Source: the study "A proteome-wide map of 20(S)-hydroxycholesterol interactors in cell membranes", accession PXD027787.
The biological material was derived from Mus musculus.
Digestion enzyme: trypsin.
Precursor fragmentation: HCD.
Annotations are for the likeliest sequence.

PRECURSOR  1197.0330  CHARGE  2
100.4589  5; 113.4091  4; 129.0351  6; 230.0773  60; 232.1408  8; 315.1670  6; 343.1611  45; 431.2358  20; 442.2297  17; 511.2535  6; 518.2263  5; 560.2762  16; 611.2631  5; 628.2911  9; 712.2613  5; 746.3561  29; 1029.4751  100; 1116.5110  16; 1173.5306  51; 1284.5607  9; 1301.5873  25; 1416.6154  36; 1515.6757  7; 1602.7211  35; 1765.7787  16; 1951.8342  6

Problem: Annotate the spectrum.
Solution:
y9 1029.4751
b2 230.0773
y11 1173.5306
b3 343.1611
y13 1416.6154
y15 1602.7211
y6 746.3561
y12 1301.5873
y4 431.2358
b4 442.2297
y5 560.2762
y16 1765.7787
y10 1116.5110
y12-17 1284.5607
b6 628.2911
y2 232.1408
y14 1515.6757
a3 315.1670
y18 1951.8342
b6-17 611.2631

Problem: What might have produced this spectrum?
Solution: DNLVDAYSVDQGSPGEWEAQGR
Probability: 99%
Also possible: none close